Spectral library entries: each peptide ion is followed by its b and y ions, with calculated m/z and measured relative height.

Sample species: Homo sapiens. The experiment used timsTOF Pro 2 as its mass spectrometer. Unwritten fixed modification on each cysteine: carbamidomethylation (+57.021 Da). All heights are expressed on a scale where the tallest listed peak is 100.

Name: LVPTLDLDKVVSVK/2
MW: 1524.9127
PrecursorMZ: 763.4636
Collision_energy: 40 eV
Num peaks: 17
246.181 62 y2
333.213 53 y3
411.260 15 b4
432.282 87 y4
524.344 66 b5
531.350 44 y5
639.371 51 b6
659.445 50 y6
752.455 15 b7
774.472 69 y7
887.556 16 y8
995.577 75 b9
1002.583 100 y9
1094.646 43 b10
1115.667 85 y10
1216.715 38 y11
1313.767 96 y12

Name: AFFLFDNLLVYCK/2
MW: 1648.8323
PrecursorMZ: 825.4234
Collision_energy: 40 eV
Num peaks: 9
307.143 30 y2
366.181 100 b3
470.207 29 y3
569.275 42 y4
682.359 75 y5
1024.513 48 y8
1081.572 26 b9
1171.582 10 y9
1284.666 34 y10

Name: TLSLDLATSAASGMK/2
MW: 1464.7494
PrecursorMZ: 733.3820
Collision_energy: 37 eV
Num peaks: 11
335.175 60 y3
422.207 77 y4
530.282 26 b5
564.281 48 y6
651.313 58 y7
752.361 34 y8
823.398 16 y9
1051.509 100 y11
1164.593 39 y12
1251.625 11 y13
1319.651 58 b14

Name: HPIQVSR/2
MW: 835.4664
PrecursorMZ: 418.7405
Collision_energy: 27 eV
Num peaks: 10
235.119 24 b2
262.151 7 y2
348.203 17 b3
361.219 16 y3
476.262 15 b4
489.278 58 y4
575.330 10 b5
602.362 55 y5
662.362 3 b6
699.415 100 y6

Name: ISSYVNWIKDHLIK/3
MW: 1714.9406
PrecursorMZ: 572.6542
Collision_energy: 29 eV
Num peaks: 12
510.340 71 y4
526.816 35 y8 2+
583.838 29 y9 2+
625.367 31 y5
633.372 52 y10 2+
672.341 43 b11 2+
758.420 29 y12 2+
801.936 100 y13 2+
866.546 60 y7
1166.668 49 y9
1265.736 13 y10
1343.674 13 b11

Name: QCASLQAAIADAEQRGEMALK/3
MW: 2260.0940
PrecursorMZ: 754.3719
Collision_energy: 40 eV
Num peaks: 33
260.197 49 y2
289.096 12 b2
331.234 22 y3
360.134 92 b3
447.166 55 b4
462.274 31 y4
466.753 79 y8 2+
560.250 11 b5
566.793 76 y10 2+
624.306 50 y11 2+
648.339 65 y6
659.825 65 y12 2+
688.308 27 b6
716.367 100 y13 2+
751.885 53 y14 2+
759.345 30 b7
787.404 72 y15 2+
804.440 66 y7
851.433 60 y16 2+
907.975 57 y17 2+
932.498 45 y8
943.467 23 b9
951.491 11 y18 2+
987.010 58 y19 2+
1058.001 83 b20 2+
1061.541 35 y9
1067.025 30 y20 2+
1132.578 14 y10
1247.605 68 y11
1318.642 78 y12
1431.726 69 y13
1502.763 27 y14
1573.800 12 y15

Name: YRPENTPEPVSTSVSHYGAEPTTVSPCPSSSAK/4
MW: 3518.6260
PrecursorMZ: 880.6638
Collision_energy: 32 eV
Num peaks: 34
305.182 24 y3
417.195 100 y8 2+
460.711 95 y9 2+
494.230 17 b8 2+
510.245 29 y10 2+
542.757 48 b9 2+
560.769 49 y11 2+
576.299 20 y6
592.291 28 b10 2+
659.819 49 y13 2+
660.310 47 b5
686.331 43 b12 2+
729.847 37 b13 2+
736.329 29 y7
761.358 16 b6
833.382 70 y8
891.426 24 b16 2+
920.414 39 y9
981.947 26 y19 2+
987.453 49 b8
1019.483 29 y10
1031.481 6 y20 2+
1036.987 30 b19 2+
1101.509 12 b20 2+
1120.530 36 y11
1169.037 14 y23 2+
1200.559 37 b22 2+
1218.571 17 y24 2+
1251.083 14 b23 2+
1267.097 12 y25 2+
1300.617 20 b24 2+
1318.631 43 y13
1344.133 22 b25 2+
1380.145 14 y27 2+

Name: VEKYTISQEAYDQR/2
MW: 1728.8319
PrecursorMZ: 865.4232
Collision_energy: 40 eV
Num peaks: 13
229.118 21 b2
303.178 94 y2
357.213 89 b3
520.277 45 b4
652.305 57 y5
734.408 83 b6
909.406 21 y7
996.438 77 y8
1078.542 51 b9
1109.522 100 y9
1210.570 45 y10
1373.633 49 y11
1427.669 83 b12